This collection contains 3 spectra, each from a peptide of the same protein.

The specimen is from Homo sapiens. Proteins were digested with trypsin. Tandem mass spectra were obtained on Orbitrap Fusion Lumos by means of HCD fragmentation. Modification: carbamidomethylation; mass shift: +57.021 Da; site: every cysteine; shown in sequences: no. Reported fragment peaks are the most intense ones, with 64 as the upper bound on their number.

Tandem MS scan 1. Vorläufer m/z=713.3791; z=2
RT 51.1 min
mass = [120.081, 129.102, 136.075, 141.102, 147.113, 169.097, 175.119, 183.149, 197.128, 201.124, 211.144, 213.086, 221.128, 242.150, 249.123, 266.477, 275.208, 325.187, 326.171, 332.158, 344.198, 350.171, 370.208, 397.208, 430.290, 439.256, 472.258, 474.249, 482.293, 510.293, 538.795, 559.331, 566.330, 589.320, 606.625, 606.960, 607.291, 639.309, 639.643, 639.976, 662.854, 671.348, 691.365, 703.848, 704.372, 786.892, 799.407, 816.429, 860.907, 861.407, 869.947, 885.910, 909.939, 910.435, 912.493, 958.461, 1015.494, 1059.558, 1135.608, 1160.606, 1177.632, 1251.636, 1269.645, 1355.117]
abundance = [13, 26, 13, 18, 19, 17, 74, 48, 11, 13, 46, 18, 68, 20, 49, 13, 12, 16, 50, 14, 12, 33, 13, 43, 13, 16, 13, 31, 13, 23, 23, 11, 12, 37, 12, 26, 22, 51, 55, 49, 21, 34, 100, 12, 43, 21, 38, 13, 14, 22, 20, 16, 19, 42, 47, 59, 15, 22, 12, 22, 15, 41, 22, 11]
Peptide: TFTFLQEEVRR, 99%
Ion assignments:
imm. F 120.081
y(1)+ 175.119
a(2)+ 221.128
b(2)+ 249.123
b(3)-H2O+ 332.158
b(3)+ 350.171
y(3)+ 430.290
y(8)++ 538.795
y(4)+ 559.331
y(9)++ 589.320
y(10)++ 662.854
y(5)-NH3+ 671.348
parent-H2O++ 704.372
y(6)-NH3+ 799.407
y(6)+ 816.429
y(7)-NH3+ 912.493
y(8)-NH3+ 1059.558
y(9)-NH3+ 1160.606
y(9)+ 1177.632
b(10)+ 1251.636

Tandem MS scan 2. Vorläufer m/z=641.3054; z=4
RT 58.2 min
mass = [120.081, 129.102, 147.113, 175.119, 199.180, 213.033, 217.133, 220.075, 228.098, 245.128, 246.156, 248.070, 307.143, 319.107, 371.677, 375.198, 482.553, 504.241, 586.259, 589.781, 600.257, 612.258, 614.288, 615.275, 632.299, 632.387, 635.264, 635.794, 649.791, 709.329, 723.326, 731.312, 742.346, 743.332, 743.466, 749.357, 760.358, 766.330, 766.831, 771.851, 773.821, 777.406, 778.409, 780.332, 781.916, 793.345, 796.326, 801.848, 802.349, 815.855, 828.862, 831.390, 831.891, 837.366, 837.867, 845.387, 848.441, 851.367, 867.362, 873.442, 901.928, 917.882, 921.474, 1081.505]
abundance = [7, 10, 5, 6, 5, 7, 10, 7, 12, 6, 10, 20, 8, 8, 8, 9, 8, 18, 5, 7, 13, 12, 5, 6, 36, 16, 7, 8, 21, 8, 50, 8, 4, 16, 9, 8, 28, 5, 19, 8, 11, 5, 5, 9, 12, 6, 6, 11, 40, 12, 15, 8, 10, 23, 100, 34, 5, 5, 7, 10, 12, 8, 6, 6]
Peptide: KITDCFHCHVFPFLQQEEAR, 99%
Ion assignments:
imm. F 120.081
y(1)+ 175.119
y(2)+ 246.156
y(6)-H2O++ 371.677
y(3)+ 375.198
b(11)+++ 482.553
y(4)+ 504.241
b(9)++ 600.257
y(5)-H2O+ 614.288
y(5)-NH3+ 615.275
y(5)+ 632.299
b(10)++ 649.791
b(11)++ 723.326
y(6)-H2O+ 742.346
y(6)-NH3+ 743.332
y(6)+ 760.358
b(12)++ 771.851
b(13)++ 845.387
y(7)+ 873.442
b(14)++ 901.928

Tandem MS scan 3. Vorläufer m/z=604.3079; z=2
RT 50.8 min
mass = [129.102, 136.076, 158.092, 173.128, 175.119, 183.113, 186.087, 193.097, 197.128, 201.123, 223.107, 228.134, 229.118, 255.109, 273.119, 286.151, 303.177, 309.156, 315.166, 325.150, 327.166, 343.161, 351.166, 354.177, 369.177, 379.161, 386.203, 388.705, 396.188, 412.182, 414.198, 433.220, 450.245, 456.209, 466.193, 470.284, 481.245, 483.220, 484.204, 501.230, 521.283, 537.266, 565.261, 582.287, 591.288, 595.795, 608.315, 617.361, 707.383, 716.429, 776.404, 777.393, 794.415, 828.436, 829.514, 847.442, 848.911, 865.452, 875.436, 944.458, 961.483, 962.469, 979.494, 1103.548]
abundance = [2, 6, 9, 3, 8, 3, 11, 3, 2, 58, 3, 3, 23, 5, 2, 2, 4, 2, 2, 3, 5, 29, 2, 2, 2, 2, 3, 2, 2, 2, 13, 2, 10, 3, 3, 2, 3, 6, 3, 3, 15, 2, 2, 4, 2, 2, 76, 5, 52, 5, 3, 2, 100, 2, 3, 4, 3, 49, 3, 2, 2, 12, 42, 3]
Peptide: DLNASVSAFQR, 99%
Ion assignments:
y(1)-NH3+ 158.092
y(1)+ 175.119
internal-NA 186.087
a(2)+ 201.123
internal-LN 228.134
b(2)+ 229.118
internal-NAS-H2O 255.109
internal-NAS 273.119
y(2)-NH3+ 286.151
y(2)+ 303.177
a(3)+ 315.166
b(3)-H2O+ 325.150
b(3)+ 343.161
a(4)+ 386.203
y(7)-H2O++ 388.705
b(4)-H2O+ 396.188
b(4)+ 414.198
y(3)-NH3+ 433.220
y(3)+ 450.245
y(9)-H2O++ 481.245
b(5)-H2O+ 483.220
b(5)-NH3+ 484.204
b(5)+ 501.230
y(4)+ 521.283
b(6)-H2O+ 582.287
y(5)-NH3+ 591.288
parent-NH3++ 595.795
y(5)+ 608.315
y(6)+ 707.383
y(7)-H2O+ 776.404
y(7)-NH3+ 777.393
y(7)+ 794.415
y(8)-H2O+ 847.442
y(8)+ 865.452
y(9)-H2O+ 961.483
y(9)-NH3+ 962.469
y(9)+ 979.494

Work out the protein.
V-type proton ATPase 116 kDa subunit a 3 (TCIRG1, Q13488).

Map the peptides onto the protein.
DLNASVSAFQR (39-49), TFTFLQEEVRR (64-74), KITDCFHCHVFPFLQQEEAR (234-253).

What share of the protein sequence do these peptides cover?
Sequence coverage: 42/830 residues, 5%.